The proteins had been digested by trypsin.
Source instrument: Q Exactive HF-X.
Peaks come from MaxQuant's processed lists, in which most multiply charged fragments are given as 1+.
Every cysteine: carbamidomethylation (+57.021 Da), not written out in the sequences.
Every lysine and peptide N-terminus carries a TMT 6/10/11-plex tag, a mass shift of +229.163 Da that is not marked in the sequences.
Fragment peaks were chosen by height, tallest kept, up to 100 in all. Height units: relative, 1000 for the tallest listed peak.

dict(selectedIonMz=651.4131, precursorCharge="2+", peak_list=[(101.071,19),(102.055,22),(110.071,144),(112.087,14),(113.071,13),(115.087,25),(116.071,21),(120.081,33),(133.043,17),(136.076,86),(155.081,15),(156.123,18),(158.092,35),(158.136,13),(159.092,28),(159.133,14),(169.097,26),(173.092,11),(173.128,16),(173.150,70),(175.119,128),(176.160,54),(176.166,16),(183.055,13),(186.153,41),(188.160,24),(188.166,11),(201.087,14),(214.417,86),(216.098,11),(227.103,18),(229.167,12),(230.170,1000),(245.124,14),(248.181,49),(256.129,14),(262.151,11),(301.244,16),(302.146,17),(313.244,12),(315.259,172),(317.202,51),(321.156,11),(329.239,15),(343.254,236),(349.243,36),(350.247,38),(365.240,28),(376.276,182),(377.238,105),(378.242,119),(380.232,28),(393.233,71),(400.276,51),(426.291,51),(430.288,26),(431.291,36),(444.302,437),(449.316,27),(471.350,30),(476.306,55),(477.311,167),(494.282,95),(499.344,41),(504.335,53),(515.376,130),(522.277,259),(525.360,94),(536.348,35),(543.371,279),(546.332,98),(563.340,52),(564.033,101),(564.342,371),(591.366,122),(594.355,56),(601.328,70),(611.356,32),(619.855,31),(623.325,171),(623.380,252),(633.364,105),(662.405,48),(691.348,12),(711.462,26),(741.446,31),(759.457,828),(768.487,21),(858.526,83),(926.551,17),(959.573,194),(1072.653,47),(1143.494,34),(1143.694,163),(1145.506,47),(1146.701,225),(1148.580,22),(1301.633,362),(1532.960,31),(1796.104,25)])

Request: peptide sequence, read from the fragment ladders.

For the precursor at m/z 651.4131 in charge state 2+, the neutral mass is 1300.812 Da.

Take water plus a proton (19.018) as the start and read the y series from the C-terminus:
y1 376.276: +357.258 = K(+229.16)
y2 504.335: +128.059 = Q
y3 591.366: +87.031 = S
y4 662.405: +71.039 = A
y5 759.457: +97.052 = P
y6 858.526: +99.069 = V
y7 959.573: +101.047 = T
The last y ion falls 342.25 short of MH+, which corresponds to L/I with the terminal +229.16

b ladder, starting at 1.007 for a proton, read from the N-terminus:
b1 343.254: +342.247 = L/I with the terminal +229.16
b2 444.302: +101.048 = T
b3 543.371: +99.069 = V
b5 711.462: +168.091 = a mass that would fit A + P
b7 926.551: +215.089 = a mass that would fit N + T, or Q + S
The gap from the last b ion to the whole peptide (MH+, less water) is 357.26, which corresponds to K(+229.16)

The matching sequence is ITVPASQK, which has a calculated mass of 1300.812 Da. Caveat: nothing in these steps tells L from I.

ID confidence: secure, 99%
Fragment matches:
immonium Q	101.071
intact tag	230.170
internal PAS	256.129
a1	315.259
b1	343.254
y1	376.276
y5^2	380.232
b2-H2O	426.291
b2	444.302
y2	504.335
a3	515.376
b3-H2O	525.360
b3	543.371
y3	591.366
y4	662.405
b5	711.462
y5-H2O	741.446
y5	759.457
y6	858.526
b7	926.551
y7	959.573